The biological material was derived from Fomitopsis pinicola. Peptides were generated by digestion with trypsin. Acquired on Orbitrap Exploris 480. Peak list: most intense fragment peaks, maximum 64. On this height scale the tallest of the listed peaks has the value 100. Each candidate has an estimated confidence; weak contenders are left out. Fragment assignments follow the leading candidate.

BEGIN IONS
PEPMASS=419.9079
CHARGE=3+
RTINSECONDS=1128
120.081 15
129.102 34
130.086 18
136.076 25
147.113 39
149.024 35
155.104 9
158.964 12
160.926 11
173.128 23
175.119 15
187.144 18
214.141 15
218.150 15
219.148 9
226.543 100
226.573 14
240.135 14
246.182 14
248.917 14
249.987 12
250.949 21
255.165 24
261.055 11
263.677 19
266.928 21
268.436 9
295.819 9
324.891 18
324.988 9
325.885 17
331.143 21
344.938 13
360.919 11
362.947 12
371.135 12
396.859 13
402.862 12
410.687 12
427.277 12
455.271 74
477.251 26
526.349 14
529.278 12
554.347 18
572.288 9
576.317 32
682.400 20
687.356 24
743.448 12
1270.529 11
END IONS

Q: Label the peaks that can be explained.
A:
- b4, 455.271
- y1, 147.113
- y1-18, 129.102
- y5, 576.317
- y4, 477.251
- y6-17, 687.356
- internal VC[Carbamidomethyl]A, 331.143
- b6, 682.400
- y1-17, 130.086
- b5, 554.347
- y2, 246.182
- a5, 526.349
- a4, 427.277
- b3-18(2+), 155.104

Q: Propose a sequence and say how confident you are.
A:
  LRGQVQVC[Carbamidomethyl]AVK 0.99

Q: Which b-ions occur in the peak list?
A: b4, b5 and b6.

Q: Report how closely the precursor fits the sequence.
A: Theoretical m/z = 419.9081, thus error = -0.4 ppm.

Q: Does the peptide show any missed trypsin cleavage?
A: Yes: after R2 (1 in all).

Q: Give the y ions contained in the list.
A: y1, y2, y4 and y5.